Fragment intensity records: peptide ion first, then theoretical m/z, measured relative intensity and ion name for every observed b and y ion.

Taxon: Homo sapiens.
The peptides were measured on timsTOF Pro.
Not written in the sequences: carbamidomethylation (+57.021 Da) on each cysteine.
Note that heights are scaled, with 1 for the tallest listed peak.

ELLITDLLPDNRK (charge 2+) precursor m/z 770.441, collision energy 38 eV
243.134 | 0.39 [b2] / 303.214 | 0.15 [y2] / 356.218 | 0.52 [b3] / 417.257 | 0.32 [y3] / 469.302 | 0.13 [b4] / 532.284 | 0.12 [y4] / 570.350 | 0.18 [b5] / 629.337 | 1.00 [y5] / 685.377 | 0.09 [b6] / 742.421 | 0.25 [y6] /
798.461 | 0.26 [b7] / 855.505 | 0.22 [y7] / 911.545 | 0.03 [b8] / 970.532 | 0.23 [y8] / 1071.579 | 0.14 [y9] / 1184.663 | 0.15 [y10]

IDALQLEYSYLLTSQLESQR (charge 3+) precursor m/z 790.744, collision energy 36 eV
300.155 | 0.72 [b3] / 303.178 | 0.45 [y2] / 390.210 | 0.48 [y3] / 424.217 | 1.00 [y7++] / 519.252 | 0.54 [y4] / 531.283 | 0.49 [y9++] / 541.298 | 0.50 [b5] / 632.336 | 0.39 [y5] / 654.382 | 0.22 [b6] / 760.395 | 0.45 [y6] /
783.425 | 0.28 [b7] / 847.427 | 0.84 [y7] / 946.488 | 0.41 [b8] / 948.474 | 0.39 [y8] / 1033.520 | 0.13 [b9] / 1061.559 | 0.59 [y9] / 1174.643 | 0.41 [y10] / 1196.583 | 0.52 [b10]

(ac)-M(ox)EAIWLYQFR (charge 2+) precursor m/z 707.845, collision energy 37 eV
190.053 | 0.35 [b1] / 319.096 | 0.48 [b2] / 322.187 | 0.31 [y2] / 390.133 | 1.00 [b3] / 450.246 | 0.46 [y3] / 503.217 | 0.47 [b4] / 613.309 | 0.79 [y4] / 689.296 | 0.09 [b5] / 726.393 | 0.55 [y5] / 802.380 | 0.20 [b6] /
912.473 | 0.76 [y6] / 1025.557 | 0.22 [y7] / 1096.594 | 0.10 [y8] / 1225.636 | 0.32 [y9]

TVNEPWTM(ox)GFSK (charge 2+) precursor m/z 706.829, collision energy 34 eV
234.145 | 1.00 [y2] / 315.166 | 0.52 [b3] / 381.213 | 0.41 [y3] / 438.235 | 0.49 [y4] / 444.209 | 0.48 [b4] / 585.270 | 0.40 [y5] / 686.318 | 0.50 [y6] / 872.397 | 0.18 [y7] / 969.450 | 0.76 [y8] / 1098.492 | 0.56 [y9] /
1179.514 | 0.50 [b10] / 1212.535 | 0.45 [y10]

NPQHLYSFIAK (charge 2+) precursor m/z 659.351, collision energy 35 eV
212.103 | 1.00 [b2] / 331.234 | 0.47 [y3] / 340.162 | 0.64 [b3] / 477.220 | 0.66 [b4] / 478.302 | 0.23 [y4] / 565.334 | 0.60 [y5] / 590.305 | 1.00 [b5] / 728.398 | 0.47 [y6] / 753.368 | 0.12 [b6] / 840.400 | 0.47 [b7] /
841.482 | 0.84 [y7] / 978.541 | 0.35 [y8] / 987.468 | 0.47 [b8] / 1100.552 | 0.25 [b9] / 1106.599 | 0.44 [y9]